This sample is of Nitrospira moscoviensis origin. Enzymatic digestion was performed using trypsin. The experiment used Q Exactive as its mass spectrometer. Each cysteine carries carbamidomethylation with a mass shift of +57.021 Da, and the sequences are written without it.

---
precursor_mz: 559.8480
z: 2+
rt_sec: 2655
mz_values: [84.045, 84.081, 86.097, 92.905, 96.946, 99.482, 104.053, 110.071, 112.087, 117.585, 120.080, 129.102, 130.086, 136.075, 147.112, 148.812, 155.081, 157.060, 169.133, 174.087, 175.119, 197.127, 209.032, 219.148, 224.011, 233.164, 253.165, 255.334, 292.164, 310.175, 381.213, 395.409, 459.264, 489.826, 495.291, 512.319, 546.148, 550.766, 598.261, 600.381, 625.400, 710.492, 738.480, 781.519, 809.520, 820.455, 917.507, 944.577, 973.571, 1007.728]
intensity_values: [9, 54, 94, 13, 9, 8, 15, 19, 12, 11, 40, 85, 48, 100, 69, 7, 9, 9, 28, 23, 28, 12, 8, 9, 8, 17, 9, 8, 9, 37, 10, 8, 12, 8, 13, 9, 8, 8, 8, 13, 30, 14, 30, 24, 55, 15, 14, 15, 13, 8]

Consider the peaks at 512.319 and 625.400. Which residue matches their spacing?
The difference is 113.081, which corresponds to leucine or isoleucine (L/I), residue mass 113.084.

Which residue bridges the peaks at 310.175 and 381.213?
The two peaks differ by 71.038; this matches alanine (A), residue mass 71.037.

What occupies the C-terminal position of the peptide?
Lysine, written K.

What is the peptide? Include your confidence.
IRELILAYK [0.99]

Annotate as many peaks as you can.
84.05 is E-H2O immonium, 84.08 is K-NH3 immonium, 86.10 is L/I immonium, 112.09 is R-NH3 immonium, 129.10 is y1-H2O, 130.09 is y1-NH3, 136.08 is Y immonium, 147.11 is y1, 253.17 is b2-NH3, 292.16 is y2-H2O, 310.18 is y2, 381.21 is y3, 495.29 is b4-NH3, 512.32 is b4, 625.40 is b5, 710.49 is a6, 738.48 is b6, 809.52 is b7

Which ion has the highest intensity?
m/z 136.075: Y immonium, the immonium ion of tyrosine.

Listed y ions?
y1, y2 and y3.